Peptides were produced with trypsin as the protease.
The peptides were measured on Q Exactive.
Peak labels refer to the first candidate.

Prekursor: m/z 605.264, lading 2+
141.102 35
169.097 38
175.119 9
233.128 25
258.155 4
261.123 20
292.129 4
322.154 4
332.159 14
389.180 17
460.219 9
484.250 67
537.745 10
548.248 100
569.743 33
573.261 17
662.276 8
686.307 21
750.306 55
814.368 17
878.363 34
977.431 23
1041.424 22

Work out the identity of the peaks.
- y_1 +R, 175.119
- y_2 +M(+15.99), 322.154
- y_4 +PE, 548.248
- y_6 +SD, 750.306
- y_7 +Q, 878.363
- y_8 +Y, 1041.424
- y_9++ +P, 569.743
- b_2 +AP, 169.097
- b_3 +Y, 332.159
- b_4 +Q, 460.219
- b_6 +SD, 662.276
- y_2-CH4SO, 258.155
- y_4-CH4SO, 484.250
- y_6-CH4SO, 686.307
- y_7-CH4SO, 814.368
- y_8-CH4SO, 977.431
- y_9-CH4SO++, 537.745
- a_2, 141.102
- p-CH4SO++, 573.261
- int(PY-CO), 233.128
- int(PY), 261.123
- int(YQ), 292.129
- int(PYQ), 389.180

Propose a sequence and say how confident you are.
APYQSDPEM(+15.99)R
Match probability: 0.99

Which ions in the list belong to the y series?
y1, y2, y4, y6, y7, y8 and y9.

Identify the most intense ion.
The ion at m/z 548.248 is y_4, corresponding to the last 4 residues (PEMR), charge 1+.

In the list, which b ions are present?
b2, b3, b4 and b6.